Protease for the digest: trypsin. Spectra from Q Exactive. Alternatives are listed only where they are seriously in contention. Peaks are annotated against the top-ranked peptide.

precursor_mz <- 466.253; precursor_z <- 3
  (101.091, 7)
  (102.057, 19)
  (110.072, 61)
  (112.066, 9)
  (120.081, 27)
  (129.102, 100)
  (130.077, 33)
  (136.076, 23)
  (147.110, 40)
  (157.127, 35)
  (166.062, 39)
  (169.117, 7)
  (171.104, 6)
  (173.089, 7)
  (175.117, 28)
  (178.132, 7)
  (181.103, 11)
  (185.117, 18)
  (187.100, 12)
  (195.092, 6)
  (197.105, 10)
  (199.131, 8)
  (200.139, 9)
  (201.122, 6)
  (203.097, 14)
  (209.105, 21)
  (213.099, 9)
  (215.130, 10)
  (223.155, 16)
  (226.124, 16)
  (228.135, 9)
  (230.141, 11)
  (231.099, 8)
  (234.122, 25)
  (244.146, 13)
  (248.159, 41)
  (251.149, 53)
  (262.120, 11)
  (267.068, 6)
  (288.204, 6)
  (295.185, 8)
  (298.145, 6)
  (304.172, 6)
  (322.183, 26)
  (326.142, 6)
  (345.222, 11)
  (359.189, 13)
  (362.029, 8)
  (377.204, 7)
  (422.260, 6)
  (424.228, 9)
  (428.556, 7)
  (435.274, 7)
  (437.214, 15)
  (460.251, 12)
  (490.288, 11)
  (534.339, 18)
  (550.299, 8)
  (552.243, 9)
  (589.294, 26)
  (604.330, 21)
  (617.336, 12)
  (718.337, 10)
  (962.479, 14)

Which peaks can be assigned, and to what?
- 248.159: y2 +TK
- 377.204: y3 +E
- 490.288: y4 +L
- 604.330: y5 +N
- 424.228: y7^2 +DK
- 962.479: y8 +D
- 428.556: y11^3 +HAI
- 251.149: b2 +IH
- 322.183: b3 +A
- 435.274: b4 +I
- 550.299: b5 +D
- 129.102: y1-18
- 359.189: y3-18
- 304.172: b3-18
- 223.155: a2
- 460.251: parent-18^3
- 437.214: internal-HAID
- 110.072: imm. H

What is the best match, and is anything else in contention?
IHAIDDKNLETK
How sure: 99%